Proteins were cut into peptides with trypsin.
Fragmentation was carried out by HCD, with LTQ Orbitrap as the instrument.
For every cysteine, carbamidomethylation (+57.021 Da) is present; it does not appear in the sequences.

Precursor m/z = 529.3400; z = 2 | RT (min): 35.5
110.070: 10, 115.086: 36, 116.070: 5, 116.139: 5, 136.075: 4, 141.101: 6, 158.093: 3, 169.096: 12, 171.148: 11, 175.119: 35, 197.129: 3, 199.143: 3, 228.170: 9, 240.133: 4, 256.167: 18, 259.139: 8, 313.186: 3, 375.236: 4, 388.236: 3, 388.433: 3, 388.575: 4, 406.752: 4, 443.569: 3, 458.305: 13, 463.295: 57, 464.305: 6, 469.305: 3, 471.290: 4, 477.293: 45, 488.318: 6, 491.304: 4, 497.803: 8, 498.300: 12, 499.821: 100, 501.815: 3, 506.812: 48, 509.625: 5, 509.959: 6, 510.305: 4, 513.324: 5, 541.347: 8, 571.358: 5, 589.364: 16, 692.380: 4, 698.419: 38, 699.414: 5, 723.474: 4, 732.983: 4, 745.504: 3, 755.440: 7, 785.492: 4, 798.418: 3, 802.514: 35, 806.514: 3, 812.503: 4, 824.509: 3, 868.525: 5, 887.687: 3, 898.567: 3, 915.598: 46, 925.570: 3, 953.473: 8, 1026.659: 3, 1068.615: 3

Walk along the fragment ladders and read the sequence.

With a charge of 2+, the precursor at m/z 529.3400 amounts to 1056.665 Da as a neutral molecule.

Stepping through the y ions from the C-terminus, beginning from water plus a proton (19.018):
y1 175.119: +156.101 = R
y3 375.236: +200.117 = possibly L/I + S, or T + V
y4 488.318: +113.082 = L/I
y5 589.364: +101.046 = T
y6 745.504: +156.140 = K(+28.03)
y7 802.514: +57.010 = G
y8 915.598: +113.084 = L/I
Last y -> MH+ (whole peptide): 142.07 = possibly A + A

For the b series, read from the N-terminus and start from a proton (1.007):
b2 256.167: +255.160 = possibly R + V
b3 313.186: +57.019 = G
b4 469.305: +156.119 = K(+28.03)

These steps get as far as [142.07 Da]LGK[Dimethyl]TL[200.117 Da]R, leaving the gaps open. Mass does not tell L from I, so L stands for either.

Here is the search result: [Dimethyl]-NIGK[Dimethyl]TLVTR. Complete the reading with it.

[Dimethyl]-N accounts for the 142.07 gap (calc. 142.074).
VT accounts for the 200.117 gap (calc. 200.116).
Peptide mass: 1056.666 Da (calculated).

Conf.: 90%
Marked peaks: 915.598 y8 | 115.086 a1 | 175.119 y1 | 802.514 y7 | 256.167 b2 | 589.364 y5 | 458.305 y8++ | 228.170 a2 | 259.139 y2-NH3 | 488.318 y4 | 571.358 y5-H2O | 471.290 y4-NH3 | 785.492 y7-NH3 | 375.236 y3 | 898.567 y8-NH3 | 313.186 b3 | 745.504 y6 | 469.305 b4 | 158.093 y1-NH3